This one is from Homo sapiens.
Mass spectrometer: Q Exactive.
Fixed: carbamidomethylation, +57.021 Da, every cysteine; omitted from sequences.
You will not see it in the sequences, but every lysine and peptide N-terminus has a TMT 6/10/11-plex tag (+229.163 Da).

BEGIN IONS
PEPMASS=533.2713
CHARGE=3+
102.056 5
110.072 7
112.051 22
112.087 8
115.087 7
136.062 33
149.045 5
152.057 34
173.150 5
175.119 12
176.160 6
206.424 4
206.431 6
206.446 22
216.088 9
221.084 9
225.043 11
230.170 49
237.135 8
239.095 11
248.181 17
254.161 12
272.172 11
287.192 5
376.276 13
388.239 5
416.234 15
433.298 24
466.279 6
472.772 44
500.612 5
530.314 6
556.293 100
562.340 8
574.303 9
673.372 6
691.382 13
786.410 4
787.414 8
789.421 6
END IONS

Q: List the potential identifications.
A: GEGT(ph)PREEGK
Match probability: 99%

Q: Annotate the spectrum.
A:
102.056 imm(E)
112.087 imm(R-NH3)
230.170 intact tag
254.161 int PR
287.192 b_1
376.276 y_1
388.239 a_2
416.234 b_2
433.298 y_2
472.772 y_6 2+
500.612 precursor-H3PO4 3+
556.293 b_4-H3PO4
562.340 y_3
673.372 y_4-H2O
691.382 y_4

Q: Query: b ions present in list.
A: b1 and b2.

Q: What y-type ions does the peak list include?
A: y1, y2, y3, y4 and y6.

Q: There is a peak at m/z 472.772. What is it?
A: The ion y_6 2+ gives the peak at m/z 472.772; it corresponds to the last 6 residues (PREEGK), charge 2+.

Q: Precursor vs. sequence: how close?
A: m/z (calc) = 533.2711; error = +0.4 ppm.